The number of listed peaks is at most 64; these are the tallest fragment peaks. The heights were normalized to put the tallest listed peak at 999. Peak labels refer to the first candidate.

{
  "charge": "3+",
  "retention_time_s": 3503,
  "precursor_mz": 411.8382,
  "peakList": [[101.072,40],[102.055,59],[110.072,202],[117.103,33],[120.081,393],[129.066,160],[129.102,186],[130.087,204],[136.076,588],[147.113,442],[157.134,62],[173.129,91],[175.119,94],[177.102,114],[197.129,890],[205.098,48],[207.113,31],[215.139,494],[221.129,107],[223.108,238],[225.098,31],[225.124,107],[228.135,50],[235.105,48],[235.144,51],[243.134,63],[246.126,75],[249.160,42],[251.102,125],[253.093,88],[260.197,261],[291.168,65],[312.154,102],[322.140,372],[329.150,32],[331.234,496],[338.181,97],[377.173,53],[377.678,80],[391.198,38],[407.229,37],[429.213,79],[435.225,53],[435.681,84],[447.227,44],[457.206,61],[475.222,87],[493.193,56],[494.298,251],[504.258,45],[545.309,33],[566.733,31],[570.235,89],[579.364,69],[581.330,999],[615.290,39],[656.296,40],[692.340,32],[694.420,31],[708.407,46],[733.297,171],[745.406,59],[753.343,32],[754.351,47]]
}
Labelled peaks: y1 +R at 175.119; y2 +Y at 338.181; y4 +CE at 570.235; y5 +Y at 733.297; y6++ +H at 435.681; y7++ +D at 493.193; y8++ +F at 566.733; a2 at 221.129; E immonium at 102.055; H immonium at 110.072; F immonium at 120.081; Y immonium at 136.076
Matches:
- TFDHYCEYR	95%
Modified residues: none
Calculated mass: 1232.4921 Da
Precursor error: +0.6 ppm
Share of listed intensity explained: 21%
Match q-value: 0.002
Measured neutral mass: 1232.493 Da

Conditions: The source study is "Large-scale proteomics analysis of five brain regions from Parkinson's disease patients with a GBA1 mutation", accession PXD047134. Organism: Homo sapiens. Sample conditions: material: brain tissue; clinical group: idiopathic Parkinson's disease. Digest: trypsin. The instrument in this experiment was Q Exactive HF; ions were fragmented by HCD.